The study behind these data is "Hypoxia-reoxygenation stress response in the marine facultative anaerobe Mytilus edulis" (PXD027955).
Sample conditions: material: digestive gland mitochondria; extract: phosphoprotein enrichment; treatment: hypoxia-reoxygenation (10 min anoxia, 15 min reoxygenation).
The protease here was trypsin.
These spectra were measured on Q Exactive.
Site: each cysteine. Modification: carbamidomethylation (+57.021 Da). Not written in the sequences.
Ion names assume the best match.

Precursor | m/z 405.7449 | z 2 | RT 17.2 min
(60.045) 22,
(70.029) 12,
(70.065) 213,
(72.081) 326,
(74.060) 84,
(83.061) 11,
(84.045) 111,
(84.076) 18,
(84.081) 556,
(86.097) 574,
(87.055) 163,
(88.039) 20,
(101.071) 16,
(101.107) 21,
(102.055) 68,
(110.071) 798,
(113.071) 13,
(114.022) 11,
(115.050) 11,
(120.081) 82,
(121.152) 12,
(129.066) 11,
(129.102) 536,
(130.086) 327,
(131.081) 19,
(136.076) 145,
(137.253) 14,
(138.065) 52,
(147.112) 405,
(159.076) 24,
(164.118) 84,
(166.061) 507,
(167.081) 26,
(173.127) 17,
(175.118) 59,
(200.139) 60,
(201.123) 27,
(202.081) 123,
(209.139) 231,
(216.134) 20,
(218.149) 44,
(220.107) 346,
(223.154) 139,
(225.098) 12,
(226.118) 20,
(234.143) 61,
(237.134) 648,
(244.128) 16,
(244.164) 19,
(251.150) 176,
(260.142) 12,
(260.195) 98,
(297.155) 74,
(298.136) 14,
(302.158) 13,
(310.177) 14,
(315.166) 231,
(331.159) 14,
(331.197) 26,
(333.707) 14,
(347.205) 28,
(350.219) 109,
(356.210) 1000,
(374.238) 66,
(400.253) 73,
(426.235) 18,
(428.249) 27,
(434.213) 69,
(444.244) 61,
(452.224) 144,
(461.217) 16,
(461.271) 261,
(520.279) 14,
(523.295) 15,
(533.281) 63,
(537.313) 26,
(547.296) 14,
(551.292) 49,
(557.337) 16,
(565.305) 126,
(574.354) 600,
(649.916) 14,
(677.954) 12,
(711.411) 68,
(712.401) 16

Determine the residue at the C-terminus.
Lysine, symbol K.

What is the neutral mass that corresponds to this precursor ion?
Computed: 809.475 Da. Method: (m/z − 1.00728) × 2.

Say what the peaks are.
356.21,y6++
110.07,imm(H)
237.13,b2+
574.35,y5+
86.10,imm(L/I)
84.08,imm(K-NH3)
129.10,y1-H2O+
147.11,y1+
130.09,y1-NH3+
72.08,imm(V)
461.27,y4+
209.14,a2+
315.17,int LSN
251.15,int HL
87.06,imm(N)
452.22,int HLSN
223.15,int HL-CO
202.08,int SN
350.22,b3+
260.20,y2+
297.16,int LSN-H2O
711.41,y6+
374.24,y3+
533.28,b5-H2O+
444.24,y4-NH3+
551.29,b5+
347.21,y6-H2O++
201.12,int LS
428.25,int LSNL
60.05,imm(S)
101.11,imm(K)
173.13,int LS-CO
523.30,a5+

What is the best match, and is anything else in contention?
VHLSNLK
Confidence: 99%

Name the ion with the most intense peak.
The signal at m/z 356.210 is annotated y6++: the last 6 residues (HLSNLK), charge 2+.

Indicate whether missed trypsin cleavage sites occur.
There are none.